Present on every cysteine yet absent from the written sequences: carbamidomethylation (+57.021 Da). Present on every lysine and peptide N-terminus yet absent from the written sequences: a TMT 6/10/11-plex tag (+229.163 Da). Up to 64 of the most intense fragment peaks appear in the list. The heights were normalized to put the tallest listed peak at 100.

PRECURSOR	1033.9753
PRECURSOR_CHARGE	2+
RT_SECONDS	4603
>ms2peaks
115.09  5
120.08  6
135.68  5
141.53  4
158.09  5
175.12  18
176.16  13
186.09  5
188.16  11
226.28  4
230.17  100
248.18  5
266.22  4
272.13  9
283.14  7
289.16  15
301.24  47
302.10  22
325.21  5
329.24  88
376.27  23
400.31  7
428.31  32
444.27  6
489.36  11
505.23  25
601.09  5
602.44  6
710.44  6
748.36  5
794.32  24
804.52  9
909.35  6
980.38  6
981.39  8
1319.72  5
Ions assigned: 120.08 = imm. F | 158.09 = y1-NH3+ | 175.12 = y1+ | 186.09 = int(GQ) | 230.17 = tag ion | 272.13 = y2-NH3+ | 283.14 = int(PGQ) | 289.16 = y2+ | 301.24 = a1+ | 302.10 = int(DDA) | 329.24 = b1+ | 400.31 = a2+ | 428.31 = b2+ | 505.23 = y4+ | 710.44 = b5+ | 794.32 = y7+ | 909.35 = y8+ | 980.38 = y9+
Top hit: VVPGQFDDADSSDSENR
Match probability: 99%
Mods: only the fixed ones
Precursor error: -1.5 ppm
Matched intensity: 76%
Source protein: Serine/threonine-protein kinase RIO1 (RIOK1, Q9BRS2)
Order not shown by the fragments: P3-Q5, F6-D8, S11-D13, S14-E15

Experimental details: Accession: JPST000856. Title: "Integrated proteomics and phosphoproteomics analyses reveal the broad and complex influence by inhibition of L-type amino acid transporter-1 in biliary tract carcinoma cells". Organism(s): Homo sapiens. Experimental condition: strain: KKU-100; material: biliary tract cancer cells; extract: whole proteome. The proteins had been digested by trypsin. The peptides were measured on Q Exactive.